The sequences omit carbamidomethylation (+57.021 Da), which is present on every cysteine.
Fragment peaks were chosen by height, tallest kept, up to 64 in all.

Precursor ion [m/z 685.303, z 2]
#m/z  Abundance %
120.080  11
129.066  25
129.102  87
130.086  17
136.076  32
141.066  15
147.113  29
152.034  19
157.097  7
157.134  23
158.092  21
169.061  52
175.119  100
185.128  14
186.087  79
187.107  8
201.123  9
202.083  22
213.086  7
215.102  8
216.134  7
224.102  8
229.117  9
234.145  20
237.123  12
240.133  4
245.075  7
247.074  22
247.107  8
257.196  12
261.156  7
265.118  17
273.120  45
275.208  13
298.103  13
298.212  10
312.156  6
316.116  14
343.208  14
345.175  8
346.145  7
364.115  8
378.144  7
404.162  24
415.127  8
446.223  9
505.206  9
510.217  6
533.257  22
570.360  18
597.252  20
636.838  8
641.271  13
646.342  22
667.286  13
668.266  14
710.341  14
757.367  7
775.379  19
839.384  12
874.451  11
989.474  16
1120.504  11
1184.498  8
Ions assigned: 147.113 y1, 234.145 y2, 510.217 y4, 597.252 y5, 710.341 y6, 839.384 y7, 1184.498 y10, 186.087 b2, 129.102 y1-H2O, 130.086 y1-NH3, 216.134 y2-H2O, 345.175 y3-H2O, 446.223 y4-CH4SO, 533.257 y5-CH4SO, 646.342 y6-CH4SO, 775.379 y7-CH4SO, 874.451 y8-CH4SO, 989.474 y9-CH4SO, 169.061 b2-NH3, 415.127 b4-NH3, 158.092 a2, 346.145 internal MDV, 364.115 internal SM[Oxidation]E
Best hit: GQMDVELSM[Oxidation]ESK
Certainty: 0.99
Also possible: none
Modifications: oxidation on M9
Calculated mass: 1368.5901 Da
Cleavages seen: 7 of 11
Protein: Peptidase, M20/M25/M40 family (TDE_0450, Q73QJ3)
Taxon: Treponema denticola
Precursor neutral mass: 1368.591 Da

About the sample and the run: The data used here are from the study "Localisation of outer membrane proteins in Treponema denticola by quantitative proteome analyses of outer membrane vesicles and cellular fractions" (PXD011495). The sample originates from Treponema denticola ATCC 35405. Recorded for this sample: strain: ATCC 35405. For digestion, trypsin was used. The measurements were made on Q Exactive.